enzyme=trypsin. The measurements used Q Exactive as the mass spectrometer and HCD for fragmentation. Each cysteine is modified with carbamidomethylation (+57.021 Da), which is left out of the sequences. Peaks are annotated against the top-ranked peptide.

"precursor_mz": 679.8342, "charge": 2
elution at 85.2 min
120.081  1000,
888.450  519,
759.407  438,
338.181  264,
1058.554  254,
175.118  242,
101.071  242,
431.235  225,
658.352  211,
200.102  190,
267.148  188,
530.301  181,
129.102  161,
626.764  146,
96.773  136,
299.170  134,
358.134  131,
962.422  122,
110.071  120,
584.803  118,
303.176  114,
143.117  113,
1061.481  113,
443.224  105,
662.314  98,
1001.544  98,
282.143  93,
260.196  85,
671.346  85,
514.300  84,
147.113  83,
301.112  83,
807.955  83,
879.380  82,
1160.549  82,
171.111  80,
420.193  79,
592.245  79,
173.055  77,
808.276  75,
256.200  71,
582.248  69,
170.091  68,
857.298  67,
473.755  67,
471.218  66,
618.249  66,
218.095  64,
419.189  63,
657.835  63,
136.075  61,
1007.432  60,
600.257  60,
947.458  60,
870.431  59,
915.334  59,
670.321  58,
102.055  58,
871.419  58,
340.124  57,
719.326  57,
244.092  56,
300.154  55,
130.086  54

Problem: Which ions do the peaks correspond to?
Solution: [(101.071, "Imm-Q"), (102.055, "Imm-E"), (173.055, "b2"), (175.118, "y1"), (282.143, "internal GLE-H2O"), (299.170, "internal QGL"), (300.154, "internal GLE"), (301.112, "b3"), (303.176, "y2"), (340.124, "b4-H2O"), (358.134, "b4"), (431.235, "y3"), (443.224, "a5"), (471.218, "b5"), (530.301, "y4"), (582.248, "b6-H2O"), (584.803, "y10-H2O^2"), (600.257, "b6"), (759.407, "y6"), (870.431, "y7-H2O"), (871.419, "y7-NH3"), (888.450, "y7"), (1058.554, "y9")]

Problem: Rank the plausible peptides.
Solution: GDQGLETQVQQR
Est. probability: 0.99

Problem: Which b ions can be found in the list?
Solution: b2, b3, b4, b5 and b6.

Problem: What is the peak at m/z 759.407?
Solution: m/z 759.407 is y6: the last 6 residues (TQVQQR), charge 1+.